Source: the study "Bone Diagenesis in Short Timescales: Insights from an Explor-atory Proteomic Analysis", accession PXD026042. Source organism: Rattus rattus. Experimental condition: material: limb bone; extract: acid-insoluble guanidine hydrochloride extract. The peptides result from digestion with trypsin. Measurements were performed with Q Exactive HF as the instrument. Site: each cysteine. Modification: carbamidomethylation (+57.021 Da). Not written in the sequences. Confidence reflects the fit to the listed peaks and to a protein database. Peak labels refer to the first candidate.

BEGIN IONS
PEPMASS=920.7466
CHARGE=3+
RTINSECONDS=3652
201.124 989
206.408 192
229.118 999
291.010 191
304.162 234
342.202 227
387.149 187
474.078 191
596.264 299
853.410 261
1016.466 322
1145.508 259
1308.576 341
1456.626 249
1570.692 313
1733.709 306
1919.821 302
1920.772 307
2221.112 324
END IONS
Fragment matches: 304.162: y2 +ER, 596.264: y4 +YE, 853.410: y6 +KE, 1016.466: y7 +Y, 1145.508: y8 +E, 1308.576: y9 +Y, 1570.692: y11 +DF, 1733.709: y12 +Y, 1919.821: y14 +GE, 229.118: b2 +DL, 342.202: b3 +L, 201.124: a2, 387.149: int. VDGD
Proposed peptide: DLLVDGDLGEYDFYEYKEYEER
Match confidence: very strong, 99%
Share of listed intensity explained: 78%
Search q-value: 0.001
Source protein: Collagen alpha-1(XI) chain (Col11a1, P20909)
Peptide ends: one end was not made by the enzyme